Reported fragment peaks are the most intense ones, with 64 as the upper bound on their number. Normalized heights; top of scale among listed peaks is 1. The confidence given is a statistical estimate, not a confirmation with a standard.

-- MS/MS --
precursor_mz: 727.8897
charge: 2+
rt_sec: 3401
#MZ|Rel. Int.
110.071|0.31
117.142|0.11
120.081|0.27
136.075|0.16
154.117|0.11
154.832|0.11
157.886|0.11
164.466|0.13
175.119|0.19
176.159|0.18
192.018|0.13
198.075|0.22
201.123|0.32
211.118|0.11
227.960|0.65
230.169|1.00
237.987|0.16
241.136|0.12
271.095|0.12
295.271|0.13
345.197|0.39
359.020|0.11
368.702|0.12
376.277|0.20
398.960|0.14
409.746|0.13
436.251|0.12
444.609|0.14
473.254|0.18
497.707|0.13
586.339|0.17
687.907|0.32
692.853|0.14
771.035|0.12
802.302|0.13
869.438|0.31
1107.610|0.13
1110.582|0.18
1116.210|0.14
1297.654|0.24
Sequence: (tmt)-DQLGFC(cam)EK(tmt) - fairly high, 90%
PTMs: a TMT 6/10/11-plex tag on the N-terminus, carbamidomethylation on C6 and a TMT 6/10/11-plex tag on K8
Molecular formula: C58[13C]8H105N13[15N]2O19S
Precursor mass error: +0.5 ppm
Cleavages seen: 4 of 7
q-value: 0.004
Neutral mass: 1453.765 Da
Order not fixed by the main ion series: G4-E7
Ion assignments:
230.169  tag ion
345.197  b(1)
869.438  y(5)
120.081  imm(F)
376.277  y(1)
1110.582  y(7)
473.254  b(2)
586.339  b(3)

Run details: Species of origin: Drosophila melanogaster. Sample details: material: embryos; time: 18-24 h after egg laying; extract: anti-HA immunoprecipitation; mixed conditions: BRWD3-HA IP and Oregon-R control IP, 3 replicates each. The peptides come from proteins digested with trypsin. Acquisition details: instrument Orbitrap Fusion, fragmentation HCD.